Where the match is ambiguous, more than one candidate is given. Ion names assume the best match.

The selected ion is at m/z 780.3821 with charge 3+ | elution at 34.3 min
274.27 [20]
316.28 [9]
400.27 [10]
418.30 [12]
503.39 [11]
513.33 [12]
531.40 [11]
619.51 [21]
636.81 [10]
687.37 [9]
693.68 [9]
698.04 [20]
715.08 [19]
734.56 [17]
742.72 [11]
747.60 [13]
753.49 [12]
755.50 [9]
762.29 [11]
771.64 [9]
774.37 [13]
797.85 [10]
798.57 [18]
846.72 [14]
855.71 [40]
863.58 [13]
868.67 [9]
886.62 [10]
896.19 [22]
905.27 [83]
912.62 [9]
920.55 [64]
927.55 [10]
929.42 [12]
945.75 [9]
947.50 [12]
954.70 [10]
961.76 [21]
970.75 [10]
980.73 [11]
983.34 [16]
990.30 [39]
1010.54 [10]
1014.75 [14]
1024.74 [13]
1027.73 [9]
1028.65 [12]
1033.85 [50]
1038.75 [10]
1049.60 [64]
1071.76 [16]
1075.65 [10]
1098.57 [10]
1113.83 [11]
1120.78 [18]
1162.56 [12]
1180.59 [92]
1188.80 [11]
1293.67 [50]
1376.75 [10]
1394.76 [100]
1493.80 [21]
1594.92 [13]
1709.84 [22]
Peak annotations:
  619.51 y6
  734.56 y7
  863.58 y8
  920.55 y9
  1049.60 y10
  1180.59 y11
  1293.67 y12
  1394.76 y13
  698.04 y13 2+
  1493.80 y14
  747.60 y14 2+
  1594.92 y15
  797.85 y15 2+
  1709.84 y16
  855.71 y16 2+
  905.27 y17 2+
  961.76 y18 2+
  990.30 y19 2+
  1033.85 y20 2+
  274.27 b3
  418.30 b5
  531.40 b6
  1376.75 y13-H2O
  896.19 y17-H2O 2+
  1024.74 y20-H2O 2+
  400.27 b5-H2O
  513.33 b6-H2O
  927.55 b10-H2O
Interpretation: SGESGIVDTVTLMEGEDGSKLSK (confidence 99%)
Elemental formula: C96H163N25O40S; Calculated mass: 2338.1210 Da; Precursor error: +1.5 ppm; Explained intensity: 68%; Cleavages seen: 15 of 22; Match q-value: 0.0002; Order not shown by the fragments: S1-E3, G18-K23

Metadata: The study cultivates the Antarctic nanohaloarchaeon Candidatus Nanohaloarchaeum antarcticus and shows it depends on the haloarchaeal host Halorubrum lacusprofundi. Proteomics of an enrichment co-culture rich in the nanohaloarchaeon assessed its metabolic pathways and the very large SPEARE protein. Protein from one culture was separated by gel electrophoresis into molecular-weight slices, and each slice was analysed. Sample conditions: run type: fraction series; organism: Candidatus Nanohaloarchaeum antarcticus with Halorubrum lacusprofundi (enrichment co-culture); material: cells (whole cell protein extract); extract: SDS-PAGE gel slice, in-gel trypsin digest; fraction: gel slice 52-95 kDa. Protease for the digest: trypsin. Mass spectrometer used: Orbitrap Fusion Lumos. Fragment tolerance: 0.5 m/z.